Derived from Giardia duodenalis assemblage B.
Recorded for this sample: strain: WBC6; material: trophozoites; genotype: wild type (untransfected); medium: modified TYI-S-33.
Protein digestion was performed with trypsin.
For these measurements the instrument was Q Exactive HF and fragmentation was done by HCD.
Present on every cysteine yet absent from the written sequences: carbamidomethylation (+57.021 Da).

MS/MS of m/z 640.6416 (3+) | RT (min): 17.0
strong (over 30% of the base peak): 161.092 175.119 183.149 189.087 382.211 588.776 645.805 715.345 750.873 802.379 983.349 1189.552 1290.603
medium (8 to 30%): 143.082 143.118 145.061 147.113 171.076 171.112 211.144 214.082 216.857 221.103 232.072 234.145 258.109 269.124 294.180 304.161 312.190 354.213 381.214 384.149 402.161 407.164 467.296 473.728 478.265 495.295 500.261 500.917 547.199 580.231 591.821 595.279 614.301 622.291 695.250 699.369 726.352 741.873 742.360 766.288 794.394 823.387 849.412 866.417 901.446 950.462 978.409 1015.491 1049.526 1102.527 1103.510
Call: TSSGSPITSSNVSTNSTHR
Confidence: very strong
PTMs: none
Formula: C75H126N26O33
Theoretical neutral mass: 1918.8981 Da
Precursor mass error: +2.6 ppm
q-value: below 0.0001
Neutral mass: 1918.903 Da
Stretches of unproven order: T1-S2, S3-G4, P6-I7, S16-H18
Fragment matches: 802.379 -> y7+, 161.092 -> a2+, 750.873 -> y14++, 189.087 -> b2+, 1290.603 -> y12+, 183.149 -> int. PI-CO, 175.119 -> y1+, 1189.552 -> y11+, 715.345 -> y6+, 645.805 -> y12++, 1102.527 -> y10+, 171.076 -> b2-H2O+, 901.446 -> y8+, 211.144 -> int. PI, 614.301 -> y5+, 312.190 -> int. PIT, 1015.491 -> y9+, 866.417 -> y17++, 742.360 -> y14-NH3++, 258.109 -> b3-H2O+, 741.873 -> y14-H2O++, 500.261 -> y4+, 402.161 -> b5-H2O+, 145.061 -> int. SG, 794.394 -> y15++, 294.180 -> int. PIT-H2O, 595.279 -> y11++